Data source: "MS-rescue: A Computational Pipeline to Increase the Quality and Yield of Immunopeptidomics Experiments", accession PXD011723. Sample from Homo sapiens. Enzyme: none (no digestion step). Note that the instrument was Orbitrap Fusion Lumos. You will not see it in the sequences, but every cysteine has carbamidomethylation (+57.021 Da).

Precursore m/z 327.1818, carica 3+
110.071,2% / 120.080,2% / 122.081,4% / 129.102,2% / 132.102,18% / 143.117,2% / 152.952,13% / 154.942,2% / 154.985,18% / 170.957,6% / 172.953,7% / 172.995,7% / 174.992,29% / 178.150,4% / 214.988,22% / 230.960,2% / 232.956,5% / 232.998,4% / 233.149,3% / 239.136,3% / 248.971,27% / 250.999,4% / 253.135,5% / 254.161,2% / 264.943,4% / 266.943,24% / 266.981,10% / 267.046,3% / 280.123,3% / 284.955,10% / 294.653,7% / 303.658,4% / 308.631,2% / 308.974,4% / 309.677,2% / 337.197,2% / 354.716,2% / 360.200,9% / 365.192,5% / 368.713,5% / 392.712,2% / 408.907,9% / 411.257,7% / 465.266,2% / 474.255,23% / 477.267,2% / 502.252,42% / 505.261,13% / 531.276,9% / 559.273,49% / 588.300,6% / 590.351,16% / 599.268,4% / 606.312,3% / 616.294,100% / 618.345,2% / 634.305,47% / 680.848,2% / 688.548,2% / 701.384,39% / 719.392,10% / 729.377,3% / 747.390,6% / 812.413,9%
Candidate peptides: {"TTSSKITEL": 0.90}
Mods: none | Formula: C41H74N10O17 | Precursor error: +0.2 ppm | Matched intensity: 17% | Bond coverage: 4 of 8 | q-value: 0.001 | From protein: Nucleoprotein TPR (TPR, P12270) | Protein positions: 571-579 | Measured neutral mass: 978.524 Da
Peaks accounted for:
110.071,2% (?) / 120.080,2% (?) / 122.081,4% (?) / 129.102,2% (?) / 132.102,18% (y1) / 143.117,2% (?) / 152.952,13% (?) / 154.942,2% (?) / 154.985,18% (?) / 170.957,6% (?) / 172.953,7% (?) / 172.995,7% (?) / 174.992,29% (?) / 178.150,4% (?) / 214.988,22% (?) / 230.960,2% (?) / 232.956,5% (?) / 232.998,4% (?) / 233.149,3% (?) / 239.136,3% (?) / 248.971,27% (?) / 250.999,4% (?) / 253.135,5% (b5²⁺) / 254.161,2% (?) / 264.943,4% (?) / 266.943,24% (?) / 266.981,10% (?) / 267.046,3% (?) / 280.123,3% (?) / 284.955,10% (?) / 294.653,7% (?) / 303.658,4% (?) / 308.631,2% (?) / 308.974,4% (?) / 309.677,2% (b6²⁺) / 337.197,2% (?) / 354.716,2% (?) / 360.200,9% (b7²⁺) / 365.192,5% (?) / 368.713,5% (?) / 392.712,2% (?) / 408.907,9% (?) / 411.257,7% (?) / 465.266,2% (?) / 474.255,23% (?) / 477.267,2% (a5) / 502.252,42% (?) / 505.261,13% (b5) / 531.276,9% (?) / 559.273,49% (?) / 588.300,6% (?) / 590.351,16% (a6) / 599.268,4% (?) / 606.312,3% (?) / 616.294,100% (?) / 618.345,2% (b6) / 634.305,47% (?) / 680.848,2% (?) / 688.548,2% (?) / 701.384,39% (b7-H2O) / 719.392,10% (b7) / 729.377,3% (?) / 747.390,6% (?) / 812.413,9% (?)